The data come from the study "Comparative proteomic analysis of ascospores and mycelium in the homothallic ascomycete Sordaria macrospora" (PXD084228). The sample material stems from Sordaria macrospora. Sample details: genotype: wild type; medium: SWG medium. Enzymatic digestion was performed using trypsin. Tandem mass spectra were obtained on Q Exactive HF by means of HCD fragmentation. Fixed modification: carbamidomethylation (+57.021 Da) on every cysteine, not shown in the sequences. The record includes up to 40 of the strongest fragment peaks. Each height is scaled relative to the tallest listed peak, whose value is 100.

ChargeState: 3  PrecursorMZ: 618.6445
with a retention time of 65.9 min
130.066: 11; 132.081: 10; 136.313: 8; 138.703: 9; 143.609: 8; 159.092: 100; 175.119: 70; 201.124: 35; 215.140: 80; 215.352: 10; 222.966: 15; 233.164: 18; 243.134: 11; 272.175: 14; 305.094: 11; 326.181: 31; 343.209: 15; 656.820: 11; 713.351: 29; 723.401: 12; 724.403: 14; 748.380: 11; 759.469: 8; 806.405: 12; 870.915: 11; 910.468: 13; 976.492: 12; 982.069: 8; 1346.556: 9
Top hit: IEWLSQLNTEFQPAR and a sodium ion in place of a proton (+21.982 Da), position not fixed by the fragments (toss-up)
Precursor neutral mass: 1852.912 Da
Assignments:
mz,ion
159.09,immonium W
215.14,a2
175.12,y1
201.12,int(LS)
326.18,y3-NH3
713.35,y12²⁺
343.21,y3
806.41,y13²⁺
870.92,y14²⁺
656.82,y11²⁺
243.13,b2